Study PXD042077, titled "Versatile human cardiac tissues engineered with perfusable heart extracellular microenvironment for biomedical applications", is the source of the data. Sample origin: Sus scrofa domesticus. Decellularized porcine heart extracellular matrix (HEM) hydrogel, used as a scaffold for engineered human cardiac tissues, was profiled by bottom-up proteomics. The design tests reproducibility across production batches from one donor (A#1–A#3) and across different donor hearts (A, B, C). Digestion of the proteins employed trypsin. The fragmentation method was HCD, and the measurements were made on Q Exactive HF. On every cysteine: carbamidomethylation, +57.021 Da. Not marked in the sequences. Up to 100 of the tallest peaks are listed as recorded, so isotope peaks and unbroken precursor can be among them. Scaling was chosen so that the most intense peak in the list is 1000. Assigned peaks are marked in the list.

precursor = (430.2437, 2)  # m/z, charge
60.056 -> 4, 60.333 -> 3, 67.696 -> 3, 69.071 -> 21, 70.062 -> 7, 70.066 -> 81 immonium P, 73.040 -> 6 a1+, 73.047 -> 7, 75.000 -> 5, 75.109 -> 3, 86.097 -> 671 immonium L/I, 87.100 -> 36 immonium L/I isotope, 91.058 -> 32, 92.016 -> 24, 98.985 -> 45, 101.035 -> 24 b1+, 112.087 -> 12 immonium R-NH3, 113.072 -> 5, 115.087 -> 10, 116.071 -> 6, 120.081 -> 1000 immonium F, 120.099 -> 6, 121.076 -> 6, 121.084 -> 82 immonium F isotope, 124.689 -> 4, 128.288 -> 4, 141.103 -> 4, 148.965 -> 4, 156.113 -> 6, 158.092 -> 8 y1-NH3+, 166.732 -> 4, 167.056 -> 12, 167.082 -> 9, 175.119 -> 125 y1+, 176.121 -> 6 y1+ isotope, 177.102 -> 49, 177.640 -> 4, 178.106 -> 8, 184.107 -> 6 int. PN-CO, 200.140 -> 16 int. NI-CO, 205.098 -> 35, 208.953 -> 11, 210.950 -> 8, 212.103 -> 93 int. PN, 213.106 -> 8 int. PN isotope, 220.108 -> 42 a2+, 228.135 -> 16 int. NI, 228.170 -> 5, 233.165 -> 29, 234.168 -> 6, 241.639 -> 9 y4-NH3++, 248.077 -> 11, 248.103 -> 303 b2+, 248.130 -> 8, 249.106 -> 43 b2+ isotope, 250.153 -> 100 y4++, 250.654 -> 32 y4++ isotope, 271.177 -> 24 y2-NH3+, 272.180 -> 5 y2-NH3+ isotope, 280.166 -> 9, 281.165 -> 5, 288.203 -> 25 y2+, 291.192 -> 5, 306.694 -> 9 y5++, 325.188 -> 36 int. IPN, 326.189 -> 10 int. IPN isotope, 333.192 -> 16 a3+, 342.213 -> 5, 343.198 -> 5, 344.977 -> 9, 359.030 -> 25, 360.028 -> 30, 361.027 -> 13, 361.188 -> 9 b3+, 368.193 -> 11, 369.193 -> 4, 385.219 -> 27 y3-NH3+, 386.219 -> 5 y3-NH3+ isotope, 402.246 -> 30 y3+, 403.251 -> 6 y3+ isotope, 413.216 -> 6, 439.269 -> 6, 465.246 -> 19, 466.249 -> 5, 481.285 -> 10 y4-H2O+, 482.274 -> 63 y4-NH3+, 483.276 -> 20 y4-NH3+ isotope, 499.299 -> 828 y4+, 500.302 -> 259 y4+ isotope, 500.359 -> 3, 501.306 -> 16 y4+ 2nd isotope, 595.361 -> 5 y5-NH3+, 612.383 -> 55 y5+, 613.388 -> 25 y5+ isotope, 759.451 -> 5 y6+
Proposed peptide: (+43.01)-GFIPNIR
How sure: fairly high, 90%
Formula: C39H62N12O10
Explained intensity: 88%
Cleavages seen: 6 of 6
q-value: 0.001
Measured neutral mass: 858.473 Da
Residues the ladder does not order: none